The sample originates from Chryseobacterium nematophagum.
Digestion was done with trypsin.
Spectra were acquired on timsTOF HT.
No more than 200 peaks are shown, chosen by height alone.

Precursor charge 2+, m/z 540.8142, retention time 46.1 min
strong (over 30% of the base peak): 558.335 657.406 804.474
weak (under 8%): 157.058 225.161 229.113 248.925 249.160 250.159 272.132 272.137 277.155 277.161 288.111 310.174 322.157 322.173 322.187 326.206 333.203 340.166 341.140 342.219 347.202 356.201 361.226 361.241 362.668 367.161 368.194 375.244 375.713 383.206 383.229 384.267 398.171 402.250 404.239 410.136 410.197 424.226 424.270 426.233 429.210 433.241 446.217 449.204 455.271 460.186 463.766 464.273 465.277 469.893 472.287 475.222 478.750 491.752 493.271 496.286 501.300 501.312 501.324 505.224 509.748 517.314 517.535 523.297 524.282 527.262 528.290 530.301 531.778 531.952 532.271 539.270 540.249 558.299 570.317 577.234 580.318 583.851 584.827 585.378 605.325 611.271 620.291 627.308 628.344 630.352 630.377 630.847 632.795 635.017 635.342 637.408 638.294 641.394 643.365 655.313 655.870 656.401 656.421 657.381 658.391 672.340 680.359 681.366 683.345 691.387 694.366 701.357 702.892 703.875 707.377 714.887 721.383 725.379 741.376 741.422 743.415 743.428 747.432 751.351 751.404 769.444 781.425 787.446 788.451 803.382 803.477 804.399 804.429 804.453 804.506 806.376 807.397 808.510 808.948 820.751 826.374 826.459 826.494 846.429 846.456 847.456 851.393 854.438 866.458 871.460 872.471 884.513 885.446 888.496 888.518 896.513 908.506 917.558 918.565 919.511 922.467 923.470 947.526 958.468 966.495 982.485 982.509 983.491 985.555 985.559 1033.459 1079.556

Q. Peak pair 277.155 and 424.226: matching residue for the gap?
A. The distance between the peaks is 147.071, which fits the residue mass of phenylalanine (F), 147.068.

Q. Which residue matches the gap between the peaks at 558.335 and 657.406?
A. The separation is 99.071, consistent with valine (V) at residue mass 99.068.

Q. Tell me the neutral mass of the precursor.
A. First m/z − 1.00728, then × 2: 1079.614 Da.

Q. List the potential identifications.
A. YIFVGVLNR [99%]

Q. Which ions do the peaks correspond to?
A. 402.250: y3, 501.312: y4, 558.335: y5, 657.406: y6, 804.474: y7, 917.558: y8, 277.155: b2, 424.226: b3, 523.297: b4, 580.318: b5, 272.132: y2-NH3, 787.446: y7-NH3, 888.496: b8-H2O, 249.160: a2, 788.451: y7-NH3 M+1

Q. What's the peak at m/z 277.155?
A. m/z: 277.155 | Ion: b2 | Description: the first 2 residues (YI), charge 1+

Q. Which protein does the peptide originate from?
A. S9 family peptidase (D1632_05005, A0A3M7LE73), residues 275 to 283 (other genes whose proteins hold it: 1).

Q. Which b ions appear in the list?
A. b2, b3, b4 and b5.

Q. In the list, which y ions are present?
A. y3, y4, y5, y6, y7 and y8.